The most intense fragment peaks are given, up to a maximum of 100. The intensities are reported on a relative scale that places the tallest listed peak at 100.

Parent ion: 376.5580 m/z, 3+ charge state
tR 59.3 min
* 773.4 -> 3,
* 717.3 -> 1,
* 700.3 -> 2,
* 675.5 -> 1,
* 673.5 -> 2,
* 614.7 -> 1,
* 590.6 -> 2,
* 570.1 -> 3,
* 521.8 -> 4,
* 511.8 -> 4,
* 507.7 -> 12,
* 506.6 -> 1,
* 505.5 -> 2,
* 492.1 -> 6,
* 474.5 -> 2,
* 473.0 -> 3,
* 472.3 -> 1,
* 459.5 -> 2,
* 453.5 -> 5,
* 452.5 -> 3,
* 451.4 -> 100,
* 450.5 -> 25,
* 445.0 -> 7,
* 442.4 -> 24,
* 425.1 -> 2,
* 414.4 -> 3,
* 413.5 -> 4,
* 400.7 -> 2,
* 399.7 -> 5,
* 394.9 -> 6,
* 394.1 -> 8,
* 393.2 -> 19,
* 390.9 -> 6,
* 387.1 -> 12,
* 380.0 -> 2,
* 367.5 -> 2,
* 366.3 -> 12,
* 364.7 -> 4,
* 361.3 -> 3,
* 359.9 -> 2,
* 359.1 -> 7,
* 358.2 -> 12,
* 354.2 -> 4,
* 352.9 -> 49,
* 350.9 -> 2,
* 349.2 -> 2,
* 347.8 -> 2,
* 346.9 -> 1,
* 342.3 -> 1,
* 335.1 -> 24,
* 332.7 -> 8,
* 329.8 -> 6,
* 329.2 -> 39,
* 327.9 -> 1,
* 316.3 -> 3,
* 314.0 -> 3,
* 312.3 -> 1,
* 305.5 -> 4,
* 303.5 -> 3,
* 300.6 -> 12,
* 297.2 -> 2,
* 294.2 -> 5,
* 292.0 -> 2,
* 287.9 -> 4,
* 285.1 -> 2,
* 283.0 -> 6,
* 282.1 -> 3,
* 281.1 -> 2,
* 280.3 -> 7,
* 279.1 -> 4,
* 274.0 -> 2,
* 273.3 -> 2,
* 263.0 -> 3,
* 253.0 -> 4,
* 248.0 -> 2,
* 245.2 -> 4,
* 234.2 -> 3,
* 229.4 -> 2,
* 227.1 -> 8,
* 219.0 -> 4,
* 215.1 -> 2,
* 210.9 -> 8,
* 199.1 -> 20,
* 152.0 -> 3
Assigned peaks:
387.1	y7^2
451.4	y8^2
507.7	y9^2
227.1	b2
442.4	y8-18^2
199.1	a2
Peptide candidates:
1. IIEPVAAMRK	95%
Modified residues: none; Chemical formula: C50H90N14O13S; Intensity explained: 29%; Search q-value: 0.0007; Stretches of unproven order: P4-K10

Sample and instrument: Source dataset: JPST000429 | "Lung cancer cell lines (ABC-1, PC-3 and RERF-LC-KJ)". The sample was taken from Homo sapiens. The sample: strain: RERF-LC-KJ; material: cells; health: lung adenocarcinoma. Enzyme: trypsin. The fragmentation method was CID, and the measurements were made on LTQ Orbitrap. Fragment m/z values are accurate only to about 0.5.